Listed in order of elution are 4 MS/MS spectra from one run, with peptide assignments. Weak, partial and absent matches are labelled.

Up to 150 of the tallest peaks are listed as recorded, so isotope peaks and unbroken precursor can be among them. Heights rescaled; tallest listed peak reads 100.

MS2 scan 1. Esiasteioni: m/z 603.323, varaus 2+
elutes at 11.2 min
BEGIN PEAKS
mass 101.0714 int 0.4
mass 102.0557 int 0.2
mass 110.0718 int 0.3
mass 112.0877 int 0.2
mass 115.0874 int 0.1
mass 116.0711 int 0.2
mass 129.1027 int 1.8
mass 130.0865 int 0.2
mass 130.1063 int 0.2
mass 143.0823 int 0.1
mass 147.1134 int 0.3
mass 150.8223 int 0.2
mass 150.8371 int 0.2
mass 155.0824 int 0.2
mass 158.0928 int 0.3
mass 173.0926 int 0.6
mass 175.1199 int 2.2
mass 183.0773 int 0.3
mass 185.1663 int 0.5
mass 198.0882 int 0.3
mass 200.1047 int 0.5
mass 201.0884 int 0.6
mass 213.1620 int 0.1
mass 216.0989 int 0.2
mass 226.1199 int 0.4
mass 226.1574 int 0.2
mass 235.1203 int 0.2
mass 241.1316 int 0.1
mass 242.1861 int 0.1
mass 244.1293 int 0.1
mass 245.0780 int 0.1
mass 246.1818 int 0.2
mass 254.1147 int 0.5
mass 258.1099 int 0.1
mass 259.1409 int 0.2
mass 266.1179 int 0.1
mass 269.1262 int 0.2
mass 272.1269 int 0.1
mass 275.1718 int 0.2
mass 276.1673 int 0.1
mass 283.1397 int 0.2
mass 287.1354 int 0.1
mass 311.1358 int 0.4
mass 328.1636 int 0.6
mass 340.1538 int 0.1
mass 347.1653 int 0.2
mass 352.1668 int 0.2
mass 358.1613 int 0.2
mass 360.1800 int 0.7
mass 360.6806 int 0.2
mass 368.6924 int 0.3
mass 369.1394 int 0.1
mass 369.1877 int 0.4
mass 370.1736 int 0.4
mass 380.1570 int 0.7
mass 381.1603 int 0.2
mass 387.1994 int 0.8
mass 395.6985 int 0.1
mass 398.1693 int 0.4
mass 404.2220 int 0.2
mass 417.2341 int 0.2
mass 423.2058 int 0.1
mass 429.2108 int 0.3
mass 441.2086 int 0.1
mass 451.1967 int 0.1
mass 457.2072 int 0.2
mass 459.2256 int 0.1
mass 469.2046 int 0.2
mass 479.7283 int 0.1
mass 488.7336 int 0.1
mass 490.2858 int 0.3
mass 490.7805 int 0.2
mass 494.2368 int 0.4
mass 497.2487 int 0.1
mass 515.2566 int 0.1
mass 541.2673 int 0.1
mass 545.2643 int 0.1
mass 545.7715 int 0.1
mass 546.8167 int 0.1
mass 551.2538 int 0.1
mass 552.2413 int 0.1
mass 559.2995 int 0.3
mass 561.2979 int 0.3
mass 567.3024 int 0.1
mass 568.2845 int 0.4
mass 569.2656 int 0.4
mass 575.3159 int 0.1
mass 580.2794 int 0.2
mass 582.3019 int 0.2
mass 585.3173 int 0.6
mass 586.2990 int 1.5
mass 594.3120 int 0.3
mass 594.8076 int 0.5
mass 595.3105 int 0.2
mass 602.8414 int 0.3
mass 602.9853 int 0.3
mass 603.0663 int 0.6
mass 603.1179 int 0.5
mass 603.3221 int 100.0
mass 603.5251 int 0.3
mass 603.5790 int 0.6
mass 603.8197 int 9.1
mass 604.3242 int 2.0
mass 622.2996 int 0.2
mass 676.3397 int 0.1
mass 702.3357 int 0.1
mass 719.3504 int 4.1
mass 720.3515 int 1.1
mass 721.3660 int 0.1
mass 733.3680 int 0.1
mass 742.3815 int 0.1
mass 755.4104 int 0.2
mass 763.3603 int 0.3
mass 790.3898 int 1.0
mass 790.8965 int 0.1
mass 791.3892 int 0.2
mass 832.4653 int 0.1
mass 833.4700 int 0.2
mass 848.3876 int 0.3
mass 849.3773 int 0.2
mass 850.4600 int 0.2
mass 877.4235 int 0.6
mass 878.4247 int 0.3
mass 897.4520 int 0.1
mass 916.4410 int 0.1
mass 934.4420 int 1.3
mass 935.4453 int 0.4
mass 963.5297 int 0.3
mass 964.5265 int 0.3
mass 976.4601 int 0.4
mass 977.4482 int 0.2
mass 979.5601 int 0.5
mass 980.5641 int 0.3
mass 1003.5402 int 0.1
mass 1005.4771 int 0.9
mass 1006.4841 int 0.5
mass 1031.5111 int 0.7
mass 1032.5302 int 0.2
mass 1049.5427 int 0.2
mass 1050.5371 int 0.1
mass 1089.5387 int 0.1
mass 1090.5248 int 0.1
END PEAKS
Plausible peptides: none found
Several fragments fit a peptide of similar m/z: EAAGSAPQFGDR (2+), giving y_1 175.1199, b_2 201.0884, y_3 347.1653, y_4 494.2368, y_6 719.3504, y_7 790.3898, y_9 934.4420, y_10 1005.4771

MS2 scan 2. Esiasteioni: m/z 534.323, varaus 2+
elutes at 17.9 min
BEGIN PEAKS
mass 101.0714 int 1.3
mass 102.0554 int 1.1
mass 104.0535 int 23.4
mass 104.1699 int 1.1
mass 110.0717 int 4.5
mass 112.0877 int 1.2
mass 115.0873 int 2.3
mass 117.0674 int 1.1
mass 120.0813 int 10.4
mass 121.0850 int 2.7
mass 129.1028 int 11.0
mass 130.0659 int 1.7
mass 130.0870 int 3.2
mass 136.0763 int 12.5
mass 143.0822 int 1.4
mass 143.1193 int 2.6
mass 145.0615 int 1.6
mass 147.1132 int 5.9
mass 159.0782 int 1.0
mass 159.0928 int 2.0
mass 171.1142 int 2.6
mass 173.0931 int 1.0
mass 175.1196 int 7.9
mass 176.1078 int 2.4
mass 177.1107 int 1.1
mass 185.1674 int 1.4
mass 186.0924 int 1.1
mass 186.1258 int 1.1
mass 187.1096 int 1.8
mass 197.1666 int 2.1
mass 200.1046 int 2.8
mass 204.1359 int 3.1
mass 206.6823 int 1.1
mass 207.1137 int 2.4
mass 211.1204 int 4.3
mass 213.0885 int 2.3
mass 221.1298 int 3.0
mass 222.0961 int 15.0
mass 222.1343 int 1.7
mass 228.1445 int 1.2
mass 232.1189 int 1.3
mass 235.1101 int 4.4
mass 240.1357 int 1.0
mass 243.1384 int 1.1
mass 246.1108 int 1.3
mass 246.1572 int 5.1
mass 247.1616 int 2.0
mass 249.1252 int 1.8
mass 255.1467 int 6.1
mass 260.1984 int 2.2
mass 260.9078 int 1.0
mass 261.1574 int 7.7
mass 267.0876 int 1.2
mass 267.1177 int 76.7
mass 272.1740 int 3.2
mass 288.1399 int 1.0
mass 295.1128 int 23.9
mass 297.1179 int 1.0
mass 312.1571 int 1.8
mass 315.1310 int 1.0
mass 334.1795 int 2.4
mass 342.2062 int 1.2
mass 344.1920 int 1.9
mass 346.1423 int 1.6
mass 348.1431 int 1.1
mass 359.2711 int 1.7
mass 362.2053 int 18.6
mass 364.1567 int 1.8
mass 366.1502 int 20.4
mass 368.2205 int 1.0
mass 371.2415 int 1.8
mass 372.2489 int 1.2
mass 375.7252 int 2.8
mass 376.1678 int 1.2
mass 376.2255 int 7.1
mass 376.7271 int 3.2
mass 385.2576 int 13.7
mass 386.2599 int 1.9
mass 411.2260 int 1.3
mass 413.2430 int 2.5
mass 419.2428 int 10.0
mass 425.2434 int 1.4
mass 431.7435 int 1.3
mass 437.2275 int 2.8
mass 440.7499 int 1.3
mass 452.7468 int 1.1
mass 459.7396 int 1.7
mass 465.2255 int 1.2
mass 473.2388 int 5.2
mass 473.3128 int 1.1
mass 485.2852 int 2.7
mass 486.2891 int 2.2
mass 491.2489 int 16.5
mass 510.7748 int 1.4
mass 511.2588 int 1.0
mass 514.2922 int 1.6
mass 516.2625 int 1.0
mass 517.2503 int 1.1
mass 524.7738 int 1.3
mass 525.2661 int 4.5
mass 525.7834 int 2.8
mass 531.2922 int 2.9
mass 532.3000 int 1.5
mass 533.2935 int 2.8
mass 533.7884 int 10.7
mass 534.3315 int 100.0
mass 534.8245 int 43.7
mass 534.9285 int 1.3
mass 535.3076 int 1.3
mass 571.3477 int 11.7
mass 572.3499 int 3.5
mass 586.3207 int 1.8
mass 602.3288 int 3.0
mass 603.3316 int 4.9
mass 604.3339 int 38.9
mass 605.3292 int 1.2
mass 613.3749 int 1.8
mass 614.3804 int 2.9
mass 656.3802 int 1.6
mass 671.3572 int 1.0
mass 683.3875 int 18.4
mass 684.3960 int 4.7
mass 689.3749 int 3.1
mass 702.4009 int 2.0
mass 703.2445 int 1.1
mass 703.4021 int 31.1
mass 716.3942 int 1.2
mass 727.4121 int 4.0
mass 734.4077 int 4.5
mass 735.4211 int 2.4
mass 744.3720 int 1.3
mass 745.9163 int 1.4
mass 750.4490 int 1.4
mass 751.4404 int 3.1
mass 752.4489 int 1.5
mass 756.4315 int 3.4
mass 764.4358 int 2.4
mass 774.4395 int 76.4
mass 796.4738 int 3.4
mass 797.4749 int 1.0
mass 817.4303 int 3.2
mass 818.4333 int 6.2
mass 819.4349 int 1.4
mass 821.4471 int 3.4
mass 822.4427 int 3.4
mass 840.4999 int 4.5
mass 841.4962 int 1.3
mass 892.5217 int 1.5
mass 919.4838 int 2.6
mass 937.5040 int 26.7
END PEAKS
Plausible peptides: unidentified
Several fragments fit a peptide of similar m/z: MYAVIETGGK (2+), giving y_1 147.1132, y_2 204.1359, y_3 261.1574, b_2 295.1128, y_4 362.2053, b_3 366.1502, y_5 491.2489, y_6 604.3339, y_7 703.4021, y_8 774.4395, y_9 937.5040

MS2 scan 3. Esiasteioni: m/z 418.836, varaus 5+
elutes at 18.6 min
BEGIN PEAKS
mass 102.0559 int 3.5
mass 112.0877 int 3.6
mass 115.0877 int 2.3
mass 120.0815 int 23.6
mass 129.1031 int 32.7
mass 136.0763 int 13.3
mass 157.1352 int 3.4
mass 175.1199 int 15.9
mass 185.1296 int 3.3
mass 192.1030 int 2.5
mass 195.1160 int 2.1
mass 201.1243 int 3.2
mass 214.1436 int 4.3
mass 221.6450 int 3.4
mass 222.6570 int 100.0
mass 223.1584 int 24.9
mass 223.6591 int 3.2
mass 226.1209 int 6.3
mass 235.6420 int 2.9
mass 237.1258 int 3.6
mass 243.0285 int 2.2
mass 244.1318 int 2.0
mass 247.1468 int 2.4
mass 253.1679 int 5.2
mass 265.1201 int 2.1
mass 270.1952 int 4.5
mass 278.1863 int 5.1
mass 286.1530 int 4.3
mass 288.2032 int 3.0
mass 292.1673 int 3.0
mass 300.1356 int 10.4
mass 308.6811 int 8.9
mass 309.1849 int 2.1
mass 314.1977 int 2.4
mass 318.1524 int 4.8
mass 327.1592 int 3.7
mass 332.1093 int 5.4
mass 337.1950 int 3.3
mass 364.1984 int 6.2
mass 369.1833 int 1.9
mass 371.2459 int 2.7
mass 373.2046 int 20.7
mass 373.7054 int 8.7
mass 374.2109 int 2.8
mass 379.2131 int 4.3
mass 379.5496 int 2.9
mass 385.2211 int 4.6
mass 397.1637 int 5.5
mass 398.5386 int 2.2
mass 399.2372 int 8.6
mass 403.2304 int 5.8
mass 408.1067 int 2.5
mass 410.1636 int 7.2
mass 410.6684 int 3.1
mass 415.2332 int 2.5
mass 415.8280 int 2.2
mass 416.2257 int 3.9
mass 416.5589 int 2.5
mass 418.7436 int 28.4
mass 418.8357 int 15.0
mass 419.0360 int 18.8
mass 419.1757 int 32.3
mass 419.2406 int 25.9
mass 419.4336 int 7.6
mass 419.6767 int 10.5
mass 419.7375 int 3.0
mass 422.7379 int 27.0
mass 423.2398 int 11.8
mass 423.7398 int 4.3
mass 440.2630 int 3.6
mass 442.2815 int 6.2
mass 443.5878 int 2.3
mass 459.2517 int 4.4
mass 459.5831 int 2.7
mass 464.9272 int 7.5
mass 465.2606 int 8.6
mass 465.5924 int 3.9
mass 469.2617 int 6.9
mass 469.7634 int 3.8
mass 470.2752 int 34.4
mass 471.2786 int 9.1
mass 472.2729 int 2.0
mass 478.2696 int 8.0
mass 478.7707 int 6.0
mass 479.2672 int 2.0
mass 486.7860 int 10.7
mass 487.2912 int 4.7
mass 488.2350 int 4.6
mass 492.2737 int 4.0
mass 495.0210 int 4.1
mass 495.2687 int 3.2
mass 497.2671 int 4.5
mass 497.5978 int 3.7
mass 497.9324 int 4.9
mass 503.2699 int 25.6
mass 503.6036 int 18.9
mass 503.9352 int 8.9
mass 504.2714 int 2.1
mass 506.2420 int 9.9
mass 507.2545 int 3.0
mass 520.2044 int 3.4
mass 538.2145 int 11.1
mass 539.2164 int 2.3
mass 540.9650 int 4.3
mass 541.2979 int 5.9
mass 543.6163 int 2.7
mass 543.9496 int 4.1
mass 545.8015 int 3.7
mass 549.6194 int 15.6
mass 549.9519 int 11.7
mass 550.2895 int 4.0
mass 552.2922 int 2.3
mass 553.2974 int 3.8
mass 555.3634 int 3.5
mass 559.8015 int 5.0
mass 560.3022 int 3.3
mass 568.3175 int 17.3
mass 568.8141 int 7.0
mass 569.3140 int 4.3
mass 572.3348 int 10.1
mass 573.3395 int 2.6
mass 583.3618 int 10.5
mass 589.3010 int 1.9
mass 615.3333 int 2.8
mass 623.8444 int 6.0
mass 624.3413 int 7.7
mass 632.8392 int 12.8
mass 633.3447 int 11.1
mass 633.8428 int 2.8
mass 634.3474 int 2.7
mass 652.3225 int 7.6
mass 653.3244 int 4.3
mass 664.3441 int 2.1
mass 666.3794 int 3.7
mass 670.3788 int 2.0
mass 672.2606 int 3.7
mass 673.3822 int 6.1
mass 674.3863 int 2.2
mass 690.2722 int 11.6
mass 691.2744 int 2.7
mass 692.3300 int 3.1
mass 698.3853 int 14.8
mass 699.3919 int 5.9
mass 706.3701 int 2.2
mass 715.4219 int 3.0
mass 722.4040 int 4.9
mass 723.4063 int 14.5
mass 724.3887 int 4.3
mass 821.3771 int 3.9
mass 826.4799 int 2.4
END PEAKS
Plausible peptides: no confident match

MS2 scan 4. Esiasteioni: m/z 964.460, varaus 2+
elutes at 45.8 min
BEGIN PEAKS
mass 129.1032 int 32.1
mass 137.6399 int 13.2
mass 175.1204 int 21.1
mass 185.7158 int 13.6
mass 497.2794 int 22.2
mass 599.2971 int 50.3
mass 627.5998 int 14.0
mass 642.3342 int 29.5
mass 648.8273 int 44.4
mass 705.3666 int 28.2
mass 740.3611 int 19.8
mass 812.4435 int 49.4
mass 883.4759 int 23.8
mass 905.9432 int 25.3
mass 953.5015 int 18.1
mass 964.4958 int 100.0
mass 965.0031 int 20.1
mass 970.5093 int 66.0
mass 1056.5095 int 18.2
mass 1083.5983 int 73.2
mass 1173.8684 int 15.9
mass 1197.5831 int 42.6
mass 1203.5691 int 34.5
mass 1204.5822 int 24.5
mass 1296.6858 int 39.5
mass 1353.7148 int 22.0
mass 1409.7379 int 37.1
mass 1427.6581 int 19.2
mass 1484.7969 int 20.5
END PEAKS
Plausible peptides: unknown
Several fragments fit a peptide of similar m/z: RAGITPEEVDEVIMGNVLSAGLGQNPAR (3+), giving y_1 175.1204, y_6 642.3342, y_9 883.4759, b_9 953.5015, y_10 970.5093, y_14 1353.7148

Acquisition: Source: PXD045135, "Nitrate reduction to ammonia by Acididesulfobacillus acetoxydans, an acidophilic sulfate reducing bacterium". The material is from Acididesulfobacillus acetoxydans. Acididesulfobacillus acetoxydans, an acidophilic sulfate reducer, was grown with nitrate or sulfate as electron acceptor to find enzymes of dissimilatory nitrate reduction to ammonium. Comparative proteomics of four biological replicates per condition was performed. Experimental condition: strain: DSM 29876; material: cells; medium: anoxic basal medium with glycerol and yeast extract; time: mid-exponential phase; treatment: nitrate as electron acceptor (20 mM nitrate). Enzyme: trypsin. MS2 spectra: HCD, acquired on Orbitrap Exploris 480.